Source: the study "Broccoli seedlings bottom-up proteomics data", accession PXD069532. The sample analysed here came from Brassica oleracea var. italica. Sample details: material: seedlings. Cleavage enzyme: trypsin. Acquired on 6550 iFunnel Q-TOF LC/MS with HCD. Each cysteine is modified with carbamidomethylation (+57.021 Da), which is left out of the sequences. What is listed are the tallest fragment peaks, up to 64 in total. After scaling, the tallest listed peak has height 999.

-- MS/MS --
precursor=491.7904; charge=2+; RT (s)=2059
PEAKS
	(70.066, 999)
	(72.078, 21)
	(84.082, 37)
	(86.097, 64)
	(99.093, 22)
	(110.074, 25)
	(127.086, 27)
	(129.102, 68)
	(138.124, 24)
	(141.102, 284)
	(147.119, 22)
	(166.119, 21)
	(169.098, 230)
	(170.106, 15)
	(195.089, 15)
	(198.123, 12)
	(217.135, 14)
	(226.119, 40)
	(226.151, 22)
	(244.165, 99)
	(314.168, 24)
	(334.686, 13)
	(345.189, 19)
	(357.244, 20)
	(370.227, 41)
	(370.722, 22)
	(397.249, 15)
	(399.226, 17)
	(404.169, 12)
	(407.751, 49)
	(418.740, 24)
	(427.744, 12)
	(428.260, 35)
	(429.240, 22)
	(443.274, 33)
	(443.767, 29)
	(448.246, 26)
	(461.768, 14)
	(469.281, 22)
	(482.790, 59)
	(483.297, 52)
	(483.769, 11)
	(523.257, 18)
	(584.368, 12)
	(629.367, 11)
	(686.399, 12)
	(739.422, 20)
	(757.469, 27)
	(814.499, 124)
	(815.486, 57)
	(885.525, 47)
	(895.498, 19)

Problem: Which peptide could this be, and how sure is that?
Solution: {"PAGPFRIPK": "very high, 98%"}

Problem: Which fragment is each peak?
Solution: 70.066 -> immonium P; 84.082 -> immonium K-NH3; 86.097 -> immonium L/I; 129.102 -> y1-H2O; 141.102 -> a2; 169.098 -> b2; 198.123 -> a3; 226.119 -> b3; 244.165 -> y2; 357.244 -> y3; 370.722 -> y6-NH3++; 407.751 -> y7++; 418.740 -> b8++; 443.274 -> y8++; 482.790 -> precursor-H2O++; 739.422 -> b7; 757.469 -> y6; 814.499 -> y7; 885.525 -> y8